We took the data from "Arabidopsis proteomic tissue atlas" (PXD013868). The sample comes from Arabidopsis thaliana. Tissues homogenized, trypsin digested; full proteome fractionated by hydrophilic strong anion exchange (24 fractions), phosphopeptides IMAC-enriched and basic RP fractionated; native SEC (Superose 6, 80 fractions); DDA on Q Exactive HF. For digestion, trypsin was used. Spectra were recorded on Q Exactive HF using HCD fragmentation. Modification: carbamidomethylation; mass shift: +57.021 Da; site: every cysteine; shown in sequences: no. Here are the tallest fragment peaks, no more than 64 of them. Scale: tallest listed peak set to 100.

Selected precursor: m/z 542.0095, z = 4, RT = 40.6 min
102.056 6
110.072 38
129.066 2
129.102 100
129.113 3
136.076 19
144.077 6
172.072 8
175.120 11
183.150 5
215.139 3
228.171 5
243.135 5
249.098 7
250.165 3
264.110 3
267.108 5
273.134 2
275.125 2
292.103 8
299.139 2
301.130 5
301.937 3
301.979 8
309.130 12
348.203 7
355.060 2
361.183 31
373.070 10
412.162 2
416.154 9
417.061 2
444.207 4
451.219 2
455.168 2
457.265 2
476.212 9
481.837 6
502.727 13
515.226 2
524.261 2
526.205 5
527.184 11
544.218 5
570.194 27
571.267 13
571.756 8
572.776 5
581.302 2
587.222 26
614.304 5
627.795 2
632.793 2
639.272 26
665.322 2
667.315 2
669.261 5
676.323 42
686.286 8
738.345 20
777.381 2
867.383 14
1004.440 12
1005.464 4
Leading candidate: [+43.0058]-QHYDVKPIHHEVYDGER - 0.75
Measured neutral mass: 2164.009 Da
Ions assigned:
102.056 6 immonium E
110.072 38 immonium H
129.066 2 unassigned
129.102 100 unassigned
129.113 3 immonium R
136.076 19 immonium Y
144.077 6 a1
172.072 8 b1
175.120 11 y1
183.150 5 unassigned
215.139 3 unassigned
228.171 5 VK internal
243.135 5 unassigned
249.098 7 HE-H2O internal
250.165 3 unassigned
264.110 3 unassigned
267.108 5 HE internal
273.134 2 HY-CO internal
275.125 2 HH internal
292.103 8 b2-NH3
299.139 2 unassigned
301.130 5 HY internal
301.937 3 unassigned
301.979 8 unassigned
309.130 12 b2
348.203 7 PIH internal
355.060 2 unassigned
361.183 31 y3
373.070 10 unassigned
412.162 2 unassigned
416.154 9 HYD internal
417.061 2 unassigned
444.207 4 a3
451.219 2 y11³⁺
455.168 2 b3-NH3
457.265 2 unassigned
476.212 9 y4
481.837 6 unassigned
502.727 13 y8²⁺
515.226 2 HYDV internal
524.261 2 unassigned
526.205 5 unassigned
527.184 11 unassigned
544.218 5 unassigned
570.194 27 b4-NH3
571.267 13 unassigned
571.756 8 unassigned
572.776 5 b9-NH3²⁺
581.302 2 b9²⁺
587.222 26 b4
614.304 5 PIHHE internal
627.795 2 y10²⁺
632.793 2 unassigned
639.272 26 y5
665.322 2 y16³⁺
667.315 2 y11-H2O²⁺
669.261 5 b5-NH3
676.323 42 y11²⁺
686.286 8 b5
738.345 20 y6
777.381 2 unassigned
867.383 14 y7
1004.440 12 y8
1005.464 4 unassigned